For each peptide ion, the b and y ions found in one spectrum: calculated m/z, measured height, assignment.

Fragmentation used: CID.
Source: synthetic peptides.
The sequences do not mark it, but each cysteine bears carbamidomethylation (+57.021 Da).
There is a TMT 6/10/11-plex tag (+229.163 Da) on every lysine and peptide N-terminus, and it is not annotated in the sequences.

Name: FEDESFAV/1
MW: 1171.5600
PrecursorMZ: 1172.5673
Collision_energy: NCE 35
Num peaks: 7
377.239 3 b(1)
506.281 10 b(2)
621.308 59 b(3)
750.351 33 b(4)
837.383 38 b(5)
984.451 71 b(6)
1055.488 100 b(7)

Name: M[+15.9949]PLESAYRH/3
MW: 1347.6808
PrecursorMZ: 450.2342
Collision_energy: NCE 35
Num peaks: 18
156.077 11 y(1)
238.124 4 y(3) 2+
273.643 4 y(4) 2+
312.178 11 y(2)
317.159 54 y(5) 2+
377.206 100 b(1)
381.680 21 y(6) 2+
438.222 14 y(7) 2+
474.258 7 b(2)
475.241 50 y(3)
486.749 4 y(8) 2+
546.278 29 y(4)
587.342 25 b(3)
597.313 54 b(8) 2+
633.310 75 y(5)
716.385 21 b(4)
762.353 43 y(6)
803.417 4 b(5)

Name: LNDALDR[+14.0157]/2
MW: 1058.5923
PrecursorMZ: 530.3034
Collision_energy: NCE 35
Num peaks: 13
189.135 42 y(1)
302.158 2 y(5) 2+
304.162 4 y(2)
343.254 14 b(1)
417.246 1 y(3)
457.297 8 b(2)
488.283 94 y(4)
572.324 100 b(3)
603.310 20 y(5)
643.361 13 b(4)
717.353 17 y(6)
756.445 15 b(5)
871.472 93 b(6)

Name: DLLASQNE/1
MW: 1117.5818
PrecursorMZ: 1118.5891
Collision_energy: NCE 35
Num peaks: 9
345.197 27 b(1)
458.281 51 b(2)
571.365 92 b(3)
642.402 100 b(4)
661.315 1 y(6)
729.434 50 b(5)
774.399 4 y(7)
857.493 57 b(6)
971.536 68 b(7)

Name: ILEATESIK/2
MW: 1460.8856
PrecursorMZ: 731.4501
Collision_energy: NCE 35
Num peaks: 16
343.254 65 b(1)
376.276 64 y(1)
456.338 51 b(2)
489.360 22 y(2)
576.392 81 y(3)
585.381 93 b(3)
656.418 44 b(4)
705.434 29 y(4)
757.466 21 b(5)
806.482 49 y(5)
877.519 81 y(6)
886.508 47 b(6)
973.540 26 b(7)
1006.562 63 y(7)
1086.624 10 b(8)
1119.646 100 y(8)

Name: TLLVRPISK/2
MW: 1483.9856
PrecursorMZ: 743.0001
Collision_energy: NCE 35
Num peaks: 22
331.218 20 b(1)
376.276 21 y(1)
406.781 2 b(5) 2+
415.276 2 y(5) 2+
444.302 32 b(2)
455.308 1 b(6) 2+
463.308 16 y(2)
511.850 2 b(7) 2+
521.353 9 y(7) 2+
555.366 5 b(8) 2+
557.386 49 b(3)
576.392 5 y(3)
577.895 13 y(8) 2+
656.454 38 b(4)
673.445 100 y(4)
812.556 54 b(5)
829.546 18 y(5)
928.614 26 y(6)
1022.692 8 b(7)
1041.698 19 y(7)
1109.724 10 b(8)
1154.782 24 y(8)